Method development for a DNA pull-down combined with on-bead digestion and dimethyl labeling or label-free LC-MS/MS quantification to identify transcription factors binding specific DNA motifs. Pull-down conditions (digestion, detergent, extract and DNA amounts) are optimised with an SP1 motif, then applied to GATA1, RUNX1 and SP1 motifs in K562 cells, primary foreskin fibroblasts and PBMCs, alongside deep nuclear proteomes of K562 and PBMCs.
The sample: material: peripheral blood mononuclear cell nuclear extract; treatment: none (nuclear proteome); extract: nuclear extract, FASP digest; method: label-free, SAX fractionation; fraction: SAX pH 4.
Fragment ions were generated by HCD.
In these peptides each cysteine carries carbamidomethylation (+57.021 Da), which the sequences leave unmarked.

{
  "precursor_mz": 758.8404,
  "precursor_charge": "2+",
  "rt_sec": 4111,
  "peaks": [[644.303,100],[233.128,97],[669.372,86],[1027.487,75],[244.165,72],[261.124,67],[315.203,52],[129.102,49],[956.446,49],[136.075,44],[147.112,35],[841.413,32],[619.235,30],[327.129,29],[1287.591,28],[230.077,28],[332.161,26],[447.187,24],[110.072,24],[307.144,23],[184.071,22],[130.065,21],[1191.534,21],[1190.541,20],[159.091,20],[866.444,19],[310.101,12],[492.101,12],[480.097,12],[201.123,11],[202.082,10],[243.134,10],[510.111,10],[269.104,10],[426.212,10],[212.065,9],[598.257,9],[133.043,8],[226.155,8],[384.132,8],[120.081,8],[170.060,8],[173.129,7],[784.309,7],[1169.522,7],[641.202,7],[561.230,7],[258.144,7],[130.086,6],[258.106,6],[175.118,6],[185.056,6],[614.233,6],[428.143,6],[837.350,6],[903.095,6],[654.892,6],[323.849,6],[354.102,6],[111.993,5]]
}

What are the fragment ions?
y1-H2O+ = 129.102, y1-NH3+ = 130.086, Y immonium = 136.075, y1+ = 147.112, W immonium = 159.091, a2+ = 202.082, b2-H2O+ = 212.065, y2-H2O+ = 226.155, b2+ = 230.077, int PY-CO = 233.128, y2+ = 244.165, int PY = 261.124, b3-NH3+ = 310.101, y3+ = 315.203, b3+ = 327.129, int PYA = 332.161, int PAWA = 426.212, int DPYA = 447.187, b5+ = 561.230, int PYADGD = 619.235, y12++ = 644.303, y6+ = 669.372, y8+ = 841.413, y9+ = 956.446, y10+ = 1027.487, y11+ = 1190.541, y11+ isotope = 1191.534, y12+ = 1287.591

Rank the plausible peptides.
NDPYADGDPAWAPK
Chance of being right: 0.99

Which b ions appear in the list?
b2, b3 and b5.

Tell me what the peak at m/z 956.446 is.
At m/z 956.446 the ion is y9+, which denotes the last 9 residues (DGDPAWAPK), charge 1+.